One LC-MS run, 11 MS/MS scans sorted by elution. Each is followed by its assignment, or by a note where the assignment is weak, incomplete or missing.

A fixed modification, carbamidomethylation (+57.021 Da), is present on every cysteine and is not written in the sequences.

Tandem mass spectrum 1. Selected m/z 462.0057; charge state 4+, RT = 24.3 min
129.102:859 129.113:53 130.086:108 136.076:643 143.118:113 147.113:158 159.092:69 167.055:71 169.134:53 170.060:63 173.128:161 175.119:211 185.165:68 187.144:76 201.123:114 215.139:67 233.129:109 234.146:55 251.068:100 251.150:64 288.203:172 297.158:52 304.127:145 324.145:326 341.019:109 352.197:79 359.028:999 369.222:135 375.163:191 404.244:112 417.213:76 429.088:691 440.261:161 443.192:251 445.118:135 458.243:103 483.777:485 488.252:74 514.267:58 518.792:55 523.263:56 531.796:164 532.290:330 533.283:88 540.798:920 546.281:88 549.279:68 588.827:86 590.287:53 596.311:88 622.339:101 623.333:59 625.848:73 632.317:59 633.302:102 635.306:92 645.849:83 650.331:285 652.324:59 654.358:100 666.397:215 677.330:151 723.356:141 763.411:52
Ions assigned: y1 (175.119), y3 (369.222), y6 (666.397), y8++ (440.261), y9++ (483.777), y10++ (540.798), y12++ (625.848), y13++ (654.358), b5++ (297.158), b6 (650.331), b7 (763.411), y3-NH3 (352.197), y10-H2O++ (531.796), y10-NH3++ (532.290), y11-NH3++ (588.827), y13-NH3++ (645.849), b6-H2O (632.317), b6-NH3 (633.302), internal-PYGG (375.163), internal-PYGGL (488.252), immonium R (129.113), immonium Y (136.076)
Rank 1: KFPYGGLNSGRPVTPPR picked at isotope +2 - very high
Modified residues: none; Molecular formula: C84H131N25O22; Monoisotopic mass: 1841.9901 Da; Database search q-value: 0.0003

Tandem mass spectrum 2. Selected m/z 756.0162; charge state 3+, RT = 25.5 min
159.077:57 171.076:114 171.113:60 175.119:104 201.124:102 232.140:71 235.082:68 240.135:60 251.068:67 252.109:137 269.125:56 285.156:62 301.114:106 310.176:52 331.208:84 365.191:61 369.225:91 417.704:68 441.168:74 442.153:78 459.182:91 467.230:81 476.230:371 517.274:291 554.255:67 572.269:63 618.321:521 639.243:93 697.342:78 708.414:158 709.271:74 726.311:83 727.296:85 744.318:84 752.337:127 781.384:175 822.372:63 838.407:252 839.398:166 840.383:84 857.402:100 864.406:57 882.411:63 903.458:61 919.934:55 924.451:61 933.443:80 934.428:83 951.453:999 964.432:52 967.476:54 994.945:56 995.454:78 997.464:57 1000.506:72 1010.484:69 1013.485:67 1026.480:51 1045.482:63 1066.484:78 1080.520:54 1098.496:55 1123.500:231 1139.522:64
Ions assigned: y1 (175.119), y2 (232.140), y3 (331.208), y5 (517.274), y6 (618.321), y7 (781.384), y8 (838.407), y9 (951.453), y9++ (476.230), y10 (1066.484), y11 (1123.500), b8 (744.318), b9 (857.402), y9-H2O (933.443), y9-NH3 (934.428), y9-H2O++ (467.230), b5-H2O (442.153), b8-H2O (726.311), b8-NH3 (727.296), b9-H2O (839.398), b9-NH3 (840.383), b11-H2O (997.464), internal-TG (159.077), internal-P(ox)G (171.076), internal-GL (171.113), internal-NGL (285.156), internal-GEN (301.114)
Rank 1: GDTGENGLIGTQGDP(ox)GYTGEVGR - moderate

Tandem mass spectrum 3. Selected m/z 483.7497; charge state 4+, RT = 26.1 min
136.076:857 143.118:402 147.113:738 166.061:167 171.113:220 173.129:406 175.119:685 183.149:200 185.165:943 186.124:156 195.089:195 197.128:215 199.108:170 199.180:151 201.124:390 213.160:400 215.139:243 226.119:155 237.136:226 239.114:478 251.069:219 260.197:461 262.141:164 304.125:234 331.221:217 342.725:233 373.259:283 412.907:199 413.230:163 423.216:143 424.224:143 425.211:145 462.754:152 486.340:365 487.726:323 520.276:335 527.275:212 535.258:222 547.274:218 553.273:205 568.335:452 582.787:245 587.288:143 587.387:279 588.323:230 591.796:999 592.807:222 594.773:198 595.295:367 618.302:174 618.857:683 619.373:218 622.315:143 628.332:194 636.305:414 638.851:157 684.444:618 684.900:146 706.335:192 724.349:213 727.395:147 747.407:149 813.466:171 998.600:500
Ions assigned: y1 (175.119), y2 (331.221), y7++ (462.754), y8++ (527.275), y9++ (591.796), b2 (237.136), b5 (535.258), b6 (636.305), y9-H2O++ (582.787), b6-H2O (618.302)
Rank 1: VHPSNTIEEVLEHDRR picked at isotope +1 - very high
Modified residues: none; Molecular formula: C81H131N27O28; Monoisotopic mass: 1929.9657 Da; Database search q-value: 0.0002

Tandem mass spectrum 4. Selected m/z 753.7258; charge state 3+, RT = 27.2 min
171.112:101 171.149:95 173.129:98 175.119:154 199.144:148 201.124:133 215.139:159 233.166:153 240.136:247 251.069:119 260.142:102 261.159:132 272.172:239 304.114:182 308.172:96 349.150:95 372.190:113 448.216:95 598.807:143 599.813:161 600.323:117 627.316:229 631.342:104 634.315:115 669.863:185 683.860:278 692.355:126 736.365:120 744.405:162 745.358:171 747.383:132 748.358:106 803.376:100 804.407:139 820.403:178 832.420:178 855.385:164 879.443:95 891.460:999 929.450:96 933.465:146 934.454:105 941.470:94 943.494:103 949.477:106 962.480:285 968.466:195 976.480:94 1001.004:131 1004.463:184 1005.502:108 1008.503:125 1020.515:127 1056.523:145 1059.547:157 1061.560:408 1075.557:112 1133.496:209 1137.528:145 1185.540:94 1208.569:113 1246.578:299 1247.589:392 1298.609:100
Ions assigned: y9 (891.460), y11 (1061.560), y12++ (599.813), y17++ (879.443), y18++ (943.494), y19++ (1001.004), b3 (372.190), b9 (1059.547), b10++ (598.807), b11++ (627.316), b12++ (683.860), b17++ (949.477), b19++ (1020.515), y2-NH3 (201.124), y20-NH3++ (1056.523), b2-NH3 (240.136), b18-NH3++ (976.480), p-NH3+++ (747.383), internal-IHG (308.172)
Rank 1: KQDKEYGPIHGLPEFTGAAAK picked at isotope +2 - high
Modified residues: none; Molecular formula: C102H157N27O31; Monoisotopic mass: 2256.1539 Da; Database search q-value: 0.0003

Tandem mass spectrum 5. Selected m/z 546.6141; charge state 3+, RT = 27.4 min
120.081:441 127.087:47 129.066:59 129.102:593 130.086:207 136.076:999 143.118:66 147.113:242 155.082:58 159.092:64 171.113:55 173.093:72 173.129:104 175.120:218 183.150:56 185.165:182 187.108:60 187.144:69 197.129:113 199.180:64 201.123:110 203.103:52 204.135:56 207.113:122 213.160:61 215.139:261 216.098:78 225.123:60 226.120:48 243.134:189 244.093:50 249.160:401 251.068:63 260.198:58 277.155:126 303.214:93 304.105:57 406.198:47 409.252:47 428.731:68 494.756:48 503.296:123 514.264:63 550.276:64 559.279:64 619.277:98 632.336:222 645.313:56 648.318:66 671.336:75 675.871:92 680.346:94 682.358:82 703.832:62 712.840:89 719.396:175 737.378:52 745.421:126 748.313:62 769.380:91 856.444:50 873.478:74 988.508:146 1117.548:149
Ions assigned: y1 (175.120), y2 (303.214), y4 (503.296), y5 (632.336), y6 (745.421), y7 (873.478), y8 (988.508), y8++ (494.756), y9 (1117.548), y9++ (559.279), y11++ (680.346), b2 (277.155), b3 (406.198), b5 (648.318), y7-NH3++ (428.731), y9-H2O++ (550.276), y11-H2O++ (671.336), a2 (249.160), internal-LE-CO (215.139), internal-DQ-CO (216.098), internal-LE-H2O (225.123), internal-LE (243.134), internal-DQ (244.093), immonium Y (136.076)
Rank 1: YLEIEDQIEAEKR picked at isotope +2 - very high
Modified residues: none; Molecular formula: C71H114N18O26; Monoisotopic mass: 1634.8152 Da; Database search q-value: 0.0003

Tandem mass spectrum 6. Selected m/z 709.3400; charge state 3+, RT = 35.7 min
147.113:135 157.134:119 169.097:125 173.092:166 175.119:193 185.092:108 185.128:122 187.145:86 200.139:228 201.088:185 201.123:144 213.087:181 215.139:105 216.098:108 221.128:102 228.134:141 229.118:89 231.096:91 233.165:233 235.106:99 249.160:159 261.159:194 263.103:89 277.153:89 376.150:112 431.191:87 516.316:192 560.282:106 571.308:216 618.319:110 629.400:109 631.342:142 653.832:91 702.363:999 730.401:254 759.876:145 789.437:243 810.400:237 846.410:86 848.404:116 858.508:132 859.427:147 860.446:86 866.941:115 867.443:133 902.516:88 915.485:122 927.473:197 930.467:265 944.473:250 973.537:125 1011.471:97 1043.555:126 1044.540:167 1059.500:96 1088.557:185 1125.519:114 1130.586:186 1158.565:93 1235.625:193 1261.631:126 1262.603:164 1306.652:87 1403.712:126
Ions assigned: y1 (147.113), y4 (560.282), y6 (730.401), y7 (859.427), y8 (930.467), y9 (1043.555), y10 (1130.586), y11 (1261.631), b2 (201.088), a2 (173.092)
Rank 1: EAVNTGYEMSLAEGLHFEK picked at isotope +1 - high
Modified residues: none; Molecular formula: C93H141N23O32S; Monoisotopic mass: 2123.9834 Da; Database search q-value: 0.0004

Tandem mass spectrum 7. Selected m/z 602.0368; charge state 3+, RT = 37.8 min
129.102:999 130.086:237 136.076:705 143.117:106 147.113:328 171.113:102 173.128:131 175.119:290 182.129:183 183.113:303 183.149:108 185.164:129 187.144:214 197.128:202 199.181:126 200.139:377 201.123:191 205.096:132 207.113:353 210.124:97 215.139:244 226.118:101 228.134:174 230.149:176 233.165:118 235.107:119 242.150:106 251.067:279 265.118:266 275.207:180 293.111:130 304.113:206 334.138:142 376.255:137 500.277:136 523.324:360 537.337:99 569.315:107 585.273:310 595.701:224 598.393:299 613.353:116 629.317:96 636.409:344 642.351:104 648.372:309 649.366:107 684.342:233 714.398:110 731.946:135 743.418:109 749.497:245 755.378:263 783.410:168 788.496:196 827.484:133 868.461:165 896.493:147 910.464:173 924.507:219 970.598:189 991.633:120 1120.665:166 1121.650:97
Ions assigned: y1 (147.113), y2 (275.207), y3 (376.255), y4 (523.324), y5 (636.409), y6 (749.497), y8 (991.633), y9 (1120.665), y12++ (731.946), y13++ (788.496), b2 (228.134), y1-H2O (129.102), y1-NH3 (130.086), b2-H2O (210.124), b5-H2O (537.337), b8-NH3 (924.507), a2 (200.139), p-H2O+++ (595.701)
Rank 1: QVLTLKEELLLFTKK picked at isotope +1 - very high
Modified residues: none; Molecular formula: C85H147N19O23; Monoisotopic mass: 1802.0917 Da; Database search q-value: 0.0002

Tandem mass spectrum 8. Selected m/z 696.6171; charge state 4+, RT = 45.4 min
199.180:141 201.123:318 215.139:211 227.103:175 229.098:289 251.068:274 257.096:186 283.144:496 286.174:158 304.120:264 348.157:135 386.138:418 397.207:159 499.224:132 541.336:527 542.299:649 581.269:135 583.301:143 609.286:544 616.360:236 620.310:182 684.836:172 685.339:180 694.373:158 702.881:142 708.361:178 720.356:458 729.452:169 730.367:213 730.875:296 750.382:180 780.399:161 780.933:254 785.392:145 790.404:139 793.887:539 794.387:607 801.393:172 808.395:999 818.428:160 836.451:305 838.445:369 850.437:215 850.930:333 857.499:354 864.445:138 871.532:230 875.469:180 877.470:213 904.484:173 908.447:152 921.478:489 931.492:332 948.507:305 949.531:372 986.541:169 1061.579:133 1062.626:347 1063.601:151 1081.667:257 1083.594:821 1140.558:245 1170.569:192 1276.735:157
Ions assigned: y3 (397.207), y5 (609.286), y6 (708.361), y7 (836.451), y8 (949.531), y9 (1062.626), y11 (1276.735), y12++ (702.881), y14++ (780.933), y15++ (838.445), y16++ (931.492), b5 (581.269), b6++ (348.157), b7 (808.395), b8 (921.478), y7-H2O (818.428), y12-NH3++ (694.373), b16-H2O++ (908.447), a7 (780.399)
Rank 1: SQDHINILWDGVQDVIIKVPDSYK picked at isotope +1 - very high
Modified residues: none; Molecular formula: C126H196N32O39; Monoisotopic mass: 2781.4337 Da; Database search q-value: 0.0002

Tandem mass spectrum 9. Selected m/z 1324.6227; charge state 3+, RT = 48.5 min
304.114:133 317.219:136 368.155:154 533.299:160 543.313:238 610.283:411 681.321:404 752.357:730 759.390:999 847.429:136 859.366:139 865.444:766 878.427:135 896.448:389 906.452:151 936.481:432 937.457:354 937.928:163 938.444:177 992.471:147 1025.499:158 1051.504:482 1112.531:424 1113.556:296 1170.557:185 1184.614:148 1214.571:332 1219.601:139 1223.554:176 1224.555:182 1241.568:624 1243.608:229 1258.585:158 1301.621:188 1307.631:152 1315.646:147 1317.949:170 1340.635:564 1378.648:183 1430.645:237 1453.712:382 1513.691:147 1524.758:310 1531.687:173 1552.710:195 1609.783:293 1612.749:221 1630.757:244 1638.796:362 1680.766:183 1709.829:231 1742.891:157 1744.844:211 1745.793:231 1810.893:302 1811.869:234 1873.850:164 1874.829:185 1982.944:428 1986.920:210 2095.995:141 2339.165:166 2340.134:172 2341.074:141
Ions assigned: y3 (317.219), y5 (533.299), y7 (759.390), y8 (896.448), y9 (1025.499), y10 (1112.531), y11 (1241.568), y12 (1340.635), y13 (1453.712), y14 (1524.758), y15 (1638.796), y16 (1709.829), y17 (1810.893), y19 (1982.944), y20 (2095.995), y23++ (1219.601), y29++ (1552.710), y33++ (1744.844), b3 (368.155), b5 (610.283), b6 (681.321), b7 (752.357), b8 (865.444), b9 (936.481), b10 (1051.504), b11 (1214.571), b12 (1301.621), b13 (1430.645), b14 (1531.687), b15 (1630.757), b17 (1873.850), b18 (1986.920), b24++ (1258.585), y8-H2O (878.427), y11-H2O (1223.554), y11-NH3 (1224.555), b8-H2O (847.429), b14-H2O (1513.691), b15-H2O (1612.749), p-NH3+++ (1317.949)
Rank 1: HETLEAAIADYSETVNELGDTANALVESEHPESEAVK picked at isotope +3 - moderate; alternatively HETLEAAIADYSETVN(deam)ELGDTANALVESEHPESEAVK picked at isotope +2 - very low

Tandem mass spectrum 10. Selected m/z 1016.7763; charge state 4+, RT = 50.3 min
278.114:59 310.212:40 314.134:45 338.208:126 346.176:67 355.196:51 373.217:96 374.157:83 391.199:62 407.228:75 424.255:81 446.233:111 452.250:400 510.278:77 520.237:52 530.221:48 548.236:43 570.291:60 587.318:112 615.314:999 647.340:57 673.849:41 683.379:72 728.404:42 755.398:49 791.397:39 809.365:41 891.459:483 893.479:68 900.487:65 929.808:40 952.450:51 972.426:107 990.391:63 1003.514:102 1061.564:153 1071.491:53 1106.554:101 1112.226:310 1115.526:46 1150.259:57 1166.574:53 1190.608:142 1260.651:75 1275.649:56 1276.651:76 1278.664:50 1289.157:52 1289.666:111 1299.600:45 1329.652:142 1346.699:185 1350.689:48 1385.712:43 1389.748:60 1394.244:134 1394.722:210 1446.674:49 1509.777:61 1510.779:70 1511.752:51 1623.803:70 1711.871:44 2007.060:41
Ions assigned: y8 (1061.564), y11 (1346.699), y11++ (673.849), y13 (1623.803), y10-H2O++ (615.314), y29-H2O++ (1711.871), internal-VIP (310.212)
Rank 1: AAAVIPVLDLAQRQHGWLPISAMNYVADLLEM(ox)PRMR picked at isotope +2 - very low; alternatively AAAVIPVLDLAQRQHGWLPISAMNYVADLLEMPRM(ox)R picked at isotope +2 - very low; alternatively AAAVIPVLDLAQRQHGWLPISAMN(deam)YVADLLEM(ox)PRMR picked at isotope +1 - very low; alternatively AAAVIPVLDLAQRQ(deam)HGWLPISAMNYVADLLEM(ox)PRMR picked at isotope +1 - very low

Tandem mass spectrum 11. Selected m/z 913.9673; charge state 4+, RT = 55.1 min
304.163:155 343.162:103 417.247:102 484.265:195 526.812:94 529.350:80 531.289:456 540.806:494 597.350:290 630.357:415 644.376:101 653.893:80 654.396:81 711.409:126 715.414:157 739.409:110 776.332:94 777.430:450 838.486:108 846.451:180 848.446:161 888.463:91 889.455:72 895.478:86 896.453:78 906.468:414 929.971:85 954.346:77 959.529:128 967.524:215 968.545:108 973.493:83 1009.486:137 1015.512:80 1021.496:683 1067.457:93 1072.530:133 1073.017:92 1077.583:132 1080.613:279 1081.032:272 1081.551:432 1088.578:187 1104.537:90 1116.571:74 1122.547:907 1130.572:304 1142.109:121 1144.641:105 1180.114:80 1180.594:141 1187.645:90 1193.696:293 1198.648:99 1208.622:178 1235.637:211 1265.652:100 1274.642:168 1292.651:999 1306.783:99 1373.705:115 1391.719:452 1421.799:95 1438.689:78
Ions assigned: y2 (304.163), y3 (417.247), y4 (531.289), y5 (630.357), y6 (777.430), y7 (906.468), y8 (1021.496), y9 (1122.547), y10 (1235.637), y11 (1292.651), y12 (1391.719), b6 (739.409), b7 (838.486), b8 (967.524), b8++ (484.265), b9 (1080.613), b9++ (540.806), b10 (1193.696), b10++ (597.350), b11 (1306.783), b11++ (653.893), b12 (1421.799), b12++ (711.409), b14++ (848.446), b15++ (929.971), b16++ (973.493), b18++ (1081.032), b19++ (1130.572), b20++ (1180.114), b21++ (1208.622), b29+++ (1116.571), y7-H2O (888.463), y7-NH3 (889.455), y9-H2O (1104.537), y11-H2O (1274.642), y12-H2O (1373.705), b17-NH3++ (1015.512), b18-NH3++ (1072.530), internal-LDN (343.162), b11++ M+1 (654.396)
Rank 1: RKPDEIVELILDNCYSTNVVGLTDEFVNLER picked at isotope +2 - very high
Modified residues: only the fixed ones; Molecular formula: C159H256N42O54S; Monoisotopic mass: 3649.8298 Da; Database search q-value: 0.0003

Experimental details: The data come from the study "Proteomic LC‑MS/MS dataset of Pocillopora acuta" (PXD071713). Taxon: Pocillopora acuta. Conditions of this sample: material: whole larvae (pool of 10); time: planula larva. Peptides were generated by digestion with trypsin. Run on Q Exactive HF, fragmented with HCD.